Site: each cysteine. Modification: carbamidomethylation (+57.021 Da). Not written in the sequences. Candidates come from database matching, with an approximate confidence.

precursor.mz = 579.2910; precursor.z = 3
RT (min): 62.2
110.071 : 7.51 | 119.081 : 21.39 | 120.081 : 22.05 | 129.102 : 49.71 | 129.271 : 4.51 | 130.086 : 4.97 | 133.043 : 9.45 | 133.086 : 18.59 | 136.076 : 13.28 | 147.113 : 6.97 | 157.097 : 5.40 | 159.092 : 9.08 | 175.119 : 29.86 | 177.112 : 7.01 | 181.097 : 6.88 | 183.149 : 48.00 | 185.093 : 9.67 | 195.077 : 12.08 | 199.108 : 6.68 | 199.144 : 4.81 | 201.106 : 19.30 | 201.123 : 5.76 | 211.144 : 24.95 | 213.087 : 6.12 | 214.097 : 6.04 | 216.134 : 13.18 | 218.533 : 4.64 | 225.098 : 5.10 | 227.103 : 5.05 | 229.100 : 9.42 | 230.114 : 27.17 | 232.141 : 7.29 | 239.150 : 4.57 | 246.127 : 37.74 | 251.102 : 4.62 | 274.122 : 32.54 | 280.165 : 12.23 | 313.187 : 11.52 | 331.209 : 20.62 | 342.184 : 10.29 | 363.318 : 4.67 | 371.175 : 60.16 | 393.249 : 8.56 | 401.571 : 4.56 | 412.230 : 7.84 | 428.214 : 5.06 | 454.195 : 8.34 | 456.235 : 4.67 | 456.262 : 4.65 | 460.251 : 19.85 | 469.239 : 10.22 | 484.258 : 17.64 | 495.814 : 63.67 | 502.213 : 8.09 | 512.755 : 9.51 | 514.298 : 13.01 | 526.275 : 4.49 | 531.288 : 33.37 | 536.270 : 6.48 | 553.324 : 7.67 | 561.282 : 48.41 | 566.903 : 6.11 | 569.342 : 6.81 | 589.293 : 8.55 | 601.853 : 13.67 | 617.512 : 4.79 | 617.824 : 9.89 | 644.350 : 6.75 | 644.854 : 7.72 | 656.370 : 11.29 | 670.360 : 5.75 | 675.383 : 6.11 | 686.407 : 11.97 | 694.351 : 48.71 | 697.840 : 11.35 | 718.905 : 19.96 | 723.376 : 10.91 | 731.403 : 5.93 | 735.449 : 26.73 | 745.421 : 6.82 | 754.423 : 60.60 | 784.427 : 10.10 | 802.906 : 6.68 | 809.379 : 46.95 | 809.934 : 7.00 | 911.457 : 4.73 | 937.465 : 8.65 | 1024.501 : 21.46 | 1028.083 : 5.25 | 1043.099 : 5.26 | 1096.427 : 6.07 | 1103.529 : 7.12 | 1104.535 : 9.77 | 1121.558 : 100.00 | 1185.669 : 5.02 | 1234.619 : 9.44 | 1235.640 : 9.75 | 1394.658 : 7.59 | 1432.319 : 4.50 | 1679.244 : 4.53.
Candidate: MPICLPSKN[Deamidated]YAEVGR - confident, 99%
PTMs: deamidation on N9 | Molecular formula: C75H122N20O23S2 | Precursor error: +4.5 ppm | Cleavages seen: 14 of 14 | Protein: Haptoglobin-related protein (HPR, P00739) | Species: Homo sapiens | Observed mass: 1734.851 Da
Peak assignments: 1121.56: y10; 371.18: internal PIC; 694.35: y6; 561.28: y10++; 809.38: y7; 531.29: y5; 175.12: y1; 1024.50: y9; 331.21: y3; 460.25: y4; 201.11: a2; 484.26: internal PICL; 136.08: imm(Y); 313.19: internal PSK; 697.84: y12++; 342.18: b3; 469.24: y8++; 617.82: y11++; 1104.54: y10-NH3; 512.76: y9++; 133.04: imm(C(cam)); 229.10: b2; 937.47: y8; 502.21: b4; 1394.66: y12; 232.14: y2; 802.91: y14++; 428.21: internal PSKN[Deamidated]

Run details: Source organism: Homo sapiens. Experimental condition: clinical group: histologically normal; time: adult; material: gallbladder; extract: basic reversed-phase peptide fractionation; method: basic reversed-phase fractionation, LTQ Orbitrap Elite; fraction: 19. Method used for fragmentation: HCD.